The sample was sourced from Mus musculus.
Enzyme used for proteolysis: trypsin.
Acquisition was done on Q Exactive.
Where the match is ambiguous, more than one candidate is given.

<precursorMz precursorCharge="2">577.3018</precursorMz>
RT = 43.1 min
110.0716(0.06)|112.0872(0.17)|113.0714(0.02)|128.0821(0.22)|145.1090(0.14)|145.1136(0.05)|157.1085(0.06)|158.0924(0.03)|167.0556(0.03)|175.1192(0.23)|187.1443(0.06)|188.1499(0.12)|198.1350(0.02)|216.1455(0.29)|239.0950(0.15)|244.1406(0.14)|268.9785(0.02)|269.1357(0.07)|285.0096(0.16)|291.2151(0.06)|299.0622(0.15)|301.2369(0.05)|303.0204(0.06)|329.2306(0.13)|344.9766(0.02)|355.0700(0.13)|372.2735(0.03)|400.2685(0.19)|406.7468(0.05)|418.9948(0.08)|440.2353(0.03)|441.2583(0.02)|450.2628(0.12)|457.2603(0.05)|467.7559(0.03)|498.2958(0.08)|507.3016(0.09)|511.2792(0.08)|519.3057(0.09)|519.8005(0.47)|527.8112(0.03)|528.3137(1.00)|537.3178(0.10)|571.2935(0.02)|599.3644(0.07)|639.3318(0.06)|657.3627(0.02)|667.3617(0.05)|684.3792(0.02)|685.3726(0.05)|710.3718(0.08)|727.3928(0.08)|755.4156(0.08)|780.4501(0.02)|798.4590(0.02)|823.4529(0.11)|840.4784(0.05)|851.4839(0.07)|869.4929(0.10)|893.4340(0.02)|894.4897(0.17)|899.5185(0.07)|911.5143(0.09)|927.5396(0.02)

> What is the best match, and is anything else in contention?
[+144.1021]-ALAQAGRS[+79.9663]R [secure]

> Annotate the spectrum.
175.1192 (y_1), 216.1455 (b_1), 329.2306 (b_2), 400.2685 (b_3), 599.3644 (b_5), 406.7468 (b_7++), 157.1085 (y_1-H2O), 158.0924 (y_1-NH3), 244.1406 (y_2-H3PO4), 457.2603 (y_4-H3PO4), 727.3928 (y_7-H3PO4), 840.4784 (y_8-H3PO4), 441.2583 (b_8-H3PO4++), 188.1499 (a_1), 301.2369 (a_2), 372.2735 (a_3), 528.3137 (parent-H3PO4++), 112.0872 (Imm-R-NH3), 145.1090 (tag ion)

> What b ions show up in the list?
b1, b2, b3, b5 and b7.